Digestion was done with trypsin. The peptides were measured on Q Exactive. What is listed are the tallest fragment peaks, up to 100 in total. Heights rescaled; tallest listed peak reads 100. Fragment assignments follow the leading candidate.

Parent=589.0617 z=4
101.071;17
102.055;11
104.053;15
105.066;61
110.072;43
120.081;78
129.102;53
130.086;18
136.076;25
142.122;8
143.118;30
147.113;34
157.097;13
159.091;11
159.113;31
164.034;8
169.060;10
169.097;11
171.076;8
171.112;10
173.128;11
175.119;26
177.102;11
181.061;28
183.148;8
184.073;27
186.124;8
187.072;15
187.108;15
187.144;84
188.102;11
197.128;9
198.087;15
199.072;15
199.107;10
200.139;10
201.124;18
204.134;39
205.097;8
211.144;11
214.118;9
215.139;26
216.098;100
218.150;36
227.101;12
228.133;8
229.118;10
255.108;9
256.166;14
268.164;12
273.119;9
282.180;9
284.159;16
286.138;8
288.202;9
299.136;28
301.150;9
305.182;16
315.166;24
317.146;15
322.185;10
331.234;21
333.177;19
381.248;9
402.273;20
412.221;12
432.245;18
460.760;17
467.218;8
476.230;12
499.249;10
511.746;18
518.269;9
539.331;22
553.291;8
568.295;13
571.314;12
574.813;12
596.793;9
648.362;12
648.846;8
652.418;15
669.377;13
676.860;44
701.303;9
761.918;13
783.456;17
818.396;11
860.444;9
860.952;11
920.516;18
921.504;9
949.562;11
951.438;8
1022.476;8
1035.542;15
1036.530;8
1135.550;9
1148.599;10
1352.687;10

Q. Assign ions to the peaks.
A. 147.113 y1 +K | 218.150 y2 +A | 331.234 y3 +L | 402.273 y4 +A | 539.331 y5 +H | 652.418 y6 +L | 783.456 y7 +M | 920.516 y8 +H | 460.760 y8++ | 1035.542 y9 +D | 518.269 y9++ | 574.813 y10++ +L | 676.860 y12++ +GF | 761.918 y14++ +GI | 216.098 b2 +SQ | 317.146 b3 +T | 129.102 y1-H2O | 130.086 y1-NH3 | 200.139 y2-H2O | 201.124 y2-NH3 | 860.952 y16-NH3++ | 198.087 b2-H2O | 199.072 b2-NH3 | 299.136 b3-H2O | 412.221 b4-H2O | 499.249 b5-H2O | 188.102 a2 | 228.133 int GIG | 255.108 int NTG-H2O | 256.166 int ALA | 273.119 int NTG | 301.150 int SVN | 315.166 int VNT | 322.185 int LHA | 101.071 imm. Q | 104.053 imm. M | 110.072 imm. H | 120.081 imm. F

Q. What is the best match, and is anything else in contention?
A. SQTISVNTGIGFLDHMLHALAK, probability 99%

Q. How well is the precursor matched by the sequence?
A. -3.5 ppm, based on a calculated m/z of 589.0638.

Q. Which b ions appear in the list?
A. b2 and b3.